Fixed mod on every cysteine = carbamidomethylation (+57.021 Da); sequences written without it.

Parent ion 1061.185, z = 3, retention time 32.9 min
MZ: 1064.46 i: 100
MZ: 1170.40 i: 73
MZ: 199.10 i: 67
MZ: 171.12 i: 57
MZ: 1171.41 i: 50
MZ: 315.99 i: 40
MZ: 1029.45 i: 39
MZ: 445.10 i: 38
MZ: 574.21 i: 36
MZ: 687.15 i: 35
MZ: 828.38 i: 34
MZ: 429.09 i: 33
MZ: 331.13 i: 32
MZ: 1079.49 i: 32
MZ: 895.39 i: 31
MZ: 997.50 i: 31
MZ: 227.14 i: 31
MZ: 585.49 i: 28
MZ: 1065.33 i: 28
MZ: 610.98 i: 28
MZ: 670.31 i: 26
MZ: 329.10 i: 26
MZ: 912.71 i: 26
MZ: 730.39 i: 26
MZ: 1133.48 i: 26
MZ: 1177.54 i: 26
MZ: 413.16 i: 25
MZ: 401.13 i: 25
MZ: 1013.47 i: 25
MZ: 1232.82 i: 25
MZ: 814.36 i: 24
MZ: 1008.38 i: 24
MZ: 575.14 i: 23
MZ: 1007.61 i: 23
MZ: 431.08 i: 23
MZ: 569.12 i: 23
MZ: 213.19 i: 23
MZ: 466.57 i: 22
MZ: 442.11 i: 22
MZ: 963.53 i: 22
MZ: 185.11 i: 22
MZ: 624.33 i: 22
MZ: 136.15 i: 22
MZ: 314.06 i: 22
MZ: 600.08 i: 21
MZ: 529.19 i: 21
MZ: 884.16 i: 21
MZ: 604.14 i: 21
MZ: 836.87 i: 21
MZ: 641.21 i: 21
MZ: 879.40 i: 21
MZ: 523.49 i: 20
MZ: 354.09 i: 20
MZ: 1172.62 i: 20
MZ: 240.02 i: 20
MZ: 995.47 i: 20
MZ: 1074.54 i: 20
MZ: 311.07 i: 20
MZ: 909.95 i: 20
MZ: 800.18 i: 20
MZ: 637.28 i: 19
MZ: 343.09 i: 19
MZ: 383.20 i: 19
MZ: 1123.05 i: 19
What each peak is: y(3) (331.13); y(4) (445.10); y(5) (574.21); y(6) (687.15); y(10) (1170.40); y(22)++ (1177.54); b(3) (329.10); b(4) (442.11); y(3)-NH3 (314.06); y(6)-NH3 (670.31); b(3)-H2O (311.07); b(19)-H2O++ (997.50); b(7) or b(16)++ (828.38); y(10) isotope (1171.41)
Candidate peptides:
1) ISQLWTVNNAAGVDADENLPEWAIENPSK | high
Monoisotopic mass: 3180.5364 Da
Explained intensity: 26%
Bonds covered: 8 of 28
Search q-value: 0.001
Taxon: Drosophila melanogaster
Residues the ladder does not order: I1-Q3, W5-V7, N8-L19, P20-A23, P27-K29

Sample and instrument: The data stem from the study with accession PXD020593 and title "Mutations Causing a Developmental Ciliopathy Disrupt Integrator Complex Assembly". Species listed for the study: Drosophila melanogaster and Homo sapiens. The enzyme used for digestion was trypsin. Instrument for these spectra: Orbitrap Fusion. Fragment tolerance: 0.5 m/z.